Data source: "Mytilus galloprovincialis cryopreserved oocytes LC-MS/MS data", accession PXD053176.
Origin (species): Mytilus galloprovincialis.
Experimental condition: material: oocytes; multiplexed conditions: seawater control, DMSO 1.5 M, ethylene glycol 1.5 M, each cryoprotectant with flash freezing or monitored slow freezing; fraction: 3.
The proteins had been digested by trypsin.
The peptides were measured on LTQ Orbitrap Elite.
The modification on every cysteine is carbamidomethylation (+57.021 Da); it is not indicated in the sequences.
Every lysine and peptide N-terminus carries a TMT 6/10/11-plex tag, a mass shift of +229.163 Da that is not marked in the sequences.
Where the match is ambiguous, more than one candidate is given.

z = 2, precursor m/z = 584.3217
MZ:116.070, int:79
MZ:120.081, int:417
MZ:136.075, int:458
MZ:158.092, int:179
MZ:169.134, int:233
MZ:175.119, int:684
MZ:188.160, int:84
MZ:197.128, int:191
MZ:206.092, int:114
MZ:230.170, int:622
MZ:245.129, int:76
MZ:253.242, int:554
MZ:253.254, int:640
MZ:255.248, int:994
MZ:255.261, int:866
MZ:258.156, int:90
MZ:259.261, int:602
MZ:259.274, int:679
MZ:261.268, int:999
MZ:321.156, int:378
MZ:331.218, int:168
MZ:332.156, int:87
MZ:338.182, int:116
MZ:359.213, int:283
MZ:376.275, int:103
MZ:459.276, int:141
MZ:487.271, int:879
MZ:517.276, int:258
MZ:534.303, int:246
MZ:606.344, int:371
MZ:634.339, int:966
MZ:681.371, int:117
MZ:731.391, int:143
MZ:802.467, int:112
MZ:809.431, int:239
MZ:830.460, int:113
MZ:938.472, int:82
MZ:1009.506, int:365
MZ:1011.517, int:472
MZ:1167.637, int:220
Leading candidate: EQFPVYR
Probability: 0.99
Mods: only the fixed ones | Calculated mass: 1166.6287 Da | Precursor mass error: +0.1 ppm | Explained intensity: 53% | Bonds covered: 6 of 6 | Protein match: Endoplasmic reticulum resident protein 29 (MGAL_10B002933, A0A8B6FHR2) | Position in protein: 104-110 | Organism: Mytilus galloprovincialis
Fragment annotation:
MZ:116.070, int:79, label:none
MZ:120.081, int:417, label:immonium F
MZ:136.075, int:458, label:immonium Y
MZ:158.092, int:179, label:y1-17
MZ:169.134, int:233, label:int PV-28
MZ:175.119, int:684, label:y1
MZ:188.160, int:84, label:none
MZ:197.128, int:191, label:int PV
MZ:206.092, int:114, label:none
MZ:230.170, int:622, label:whole tag
MZ:245.129, int:76, label:int FP
MZ:253.242, int:554, label:none
MZ:253.254, int:640, label:none
MZ:255.248, int:994, label:none
MZ:255.261, int:866, label:none
MZ:258.156, int:90, label:none
MZ:259.261, int:602, label:none
MZ:259.274, int:679, label:none
MZ:261.268, int:999, label:none
MZ:321.156, int:378, label:y2-17
MZ:331.218, int:168, label:a1
MZ:332.156, int:87, label:none
MZ:338.182, int:116, label:y2
MZ:359.213, int:283, label:b1
MZ:376.275, int:103, label:none
MZ:459.276, int:141, label:a2
MZ:487.271, int:879, label:b2
MZ:517.276, int:258, label:y4-17
MZ:534.303, int:246, label:y4
MZ:606.344, int:371, label:a3
MZ:634.339, int:966, label:b3
MZ:681.371, int:117, label:y5
MZ:731.391, int:143, label:b4
MZ:802.467, int:112, label:a5
MZ:809.431, int:239, label:y6
MZ:830.460, int:113, label:b5
MZ:938.472, int:82, label:none
MZ:1009.506, int:365, label:none
MZ:1011.517, int:472, label:none
MZ:1167.637, int:220, label:parent